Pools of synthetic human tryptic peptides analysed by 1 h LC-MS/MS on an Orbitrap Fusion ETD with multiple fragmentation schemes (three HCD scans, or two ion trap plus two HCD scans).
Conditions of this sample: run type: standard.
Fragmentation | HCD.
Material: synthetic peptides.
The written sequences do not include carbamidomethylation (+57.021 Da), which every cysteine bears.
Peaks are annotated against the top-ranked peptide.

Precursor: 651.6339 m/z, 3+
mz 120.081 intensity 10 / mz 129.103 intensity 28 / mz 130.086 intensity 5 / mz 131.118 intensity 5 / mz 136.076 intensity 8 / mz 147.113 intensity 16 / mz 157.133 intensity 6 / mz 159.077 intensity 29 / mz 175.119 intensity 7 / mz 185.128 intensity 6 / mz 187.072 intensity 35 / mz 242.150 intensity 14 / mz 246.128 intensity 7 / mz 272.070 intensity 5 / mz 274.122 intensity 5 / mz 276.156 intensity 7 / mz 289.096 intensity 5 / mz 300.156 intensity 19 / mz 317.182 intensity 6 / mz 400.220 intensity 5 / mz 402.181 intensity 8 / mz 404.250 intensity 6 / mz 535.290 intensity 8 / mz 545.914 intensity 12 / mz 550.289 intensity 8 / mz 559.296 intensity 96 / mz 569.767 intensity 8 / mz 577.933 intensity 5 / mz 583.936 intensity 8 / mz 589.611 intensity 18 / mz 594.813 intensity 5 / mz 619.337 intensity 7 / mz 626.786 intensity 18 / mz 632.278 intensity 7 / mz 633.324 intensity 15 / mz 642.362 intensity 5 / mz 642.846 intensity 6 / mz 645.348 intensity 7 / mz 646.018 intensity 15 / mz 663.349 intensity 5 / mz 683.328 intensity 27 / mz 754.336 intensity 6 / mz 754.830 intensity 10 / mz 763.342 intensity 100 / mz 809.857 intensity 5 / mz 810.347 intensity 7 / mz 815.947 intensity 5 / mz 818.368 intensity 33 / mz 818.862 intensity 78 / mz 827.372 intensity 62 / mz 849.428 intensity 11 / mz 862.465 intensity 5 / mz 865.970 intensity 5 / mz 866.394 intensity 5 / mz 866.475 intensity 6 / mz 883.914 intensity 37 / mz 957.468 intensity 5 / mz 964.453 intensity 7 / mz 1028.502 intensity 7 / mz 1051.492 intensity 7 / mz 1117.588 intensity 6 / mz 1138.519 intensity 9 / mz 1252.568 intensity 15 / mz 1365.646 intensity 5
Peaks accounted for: 147.113 = y1, 276.156 = y2, 404.250 = y3, 535.290 = y4, 663.349 = y5, 849.428 = y6, 964.453 = y7, 1051.492 = y8, 1138.519 = y9, 569.767 = y9(2+), 1252.568 = y10, 626.786 = y10(2+), 1365.646 = y11, 683.328 = y11(2+), 763.342 = y12(2+), 827.372 = y13(2+), 883.914 = y14(2+), 589.611 = y14(3+), 187.072 = b2, 300.156 = b3, 129.103 = y1-H2O, 130.086 = y1-NH3, 754.336 = y12-H2O(2+), 754.830 = y12-NH3(2+), 818.368 = y13-H2O(2+), 818.862 = y13-NH3(2+), 159.077 = a2, 157.133 = internal AL-CO, 185.128 = internal AL, 242.150 = internal LQ, 246.128 = internal CL-CO, 274.122 = internal CL, 289.096 = internal QC, 402.181 = internal LQC
Rank 1: DALQCLNSSDWQMKEK (prob. 0.99)
Molecular formula: C81H129N23O29S2
Mass error: +1.6 ppm
Bonds covered: 14 of 15
Neutral mass: 1951.880 Da